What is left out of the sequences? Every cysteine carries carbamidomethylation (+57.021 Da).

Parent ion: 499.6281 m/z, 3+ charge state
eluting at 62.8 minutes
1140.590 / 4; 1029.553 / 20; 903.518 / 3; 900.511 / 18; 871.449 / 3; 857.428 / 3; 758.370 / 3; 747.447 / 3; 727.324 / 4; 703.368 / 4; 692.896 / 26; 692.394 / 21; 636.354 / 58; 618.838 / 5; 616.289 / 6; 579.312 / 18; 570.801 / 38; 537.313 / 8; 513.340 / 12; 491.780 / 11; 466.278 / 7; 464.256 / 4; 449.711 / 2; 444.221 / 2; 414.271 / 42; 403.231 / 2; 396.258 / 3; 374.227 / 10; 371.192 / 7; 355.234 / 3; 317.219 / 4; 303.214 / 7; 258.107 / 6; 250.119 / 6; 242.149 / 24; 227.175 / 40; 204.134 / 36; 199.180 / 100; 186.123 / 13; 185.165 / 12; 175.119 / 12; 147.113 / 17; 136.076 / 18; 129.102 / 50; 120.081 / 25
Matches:
1) ILIQEGSKDVPIGK | 0.99
Molecular formula: C67H117N17O21
Explained intensity: 70%
Bonds covered: 10 of 13
From protein: Dihydrolipoyllysine-residue acetyltransferase component of pyruvate dehydrogenase complex, mitochondrial (dlat-1, Q19749)
Residues: 134-147
Neutral mass: 1495.862 Da
Order taken from the database: G6-D9
Peak annotations:
y(1)	147.113
y(2)	204.134
y(3)	317.219
y(4)	414.271
y(5)	513.340
y(9)	900.511
y(10)	1029.553
y(11)²⁺	579.312
y(13)²⁺	692.394
b(2)	227.175
y(1)-H2O	129.102
y(2)-H2O	186.123
y(4)-H2O	396.258
y(11)-NH3	1140.590
y(11)-NH3²⁺	570.801
a(2)	199.180
int IQ	242.149
int QE	258.107
int LIQ	355.234
int IQE	371.192
y(13)²⁺ M+1	692.896

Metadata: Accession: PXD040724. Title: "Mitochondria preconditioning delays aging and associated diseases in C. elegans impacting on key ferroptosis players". Organism of origin: Caenorhabditis elegans. Sample details: material: whole worms; extract: tryptic digest of worm lysate. The protein sample was treated with trypsin for digestion. Measured on Q Exactive.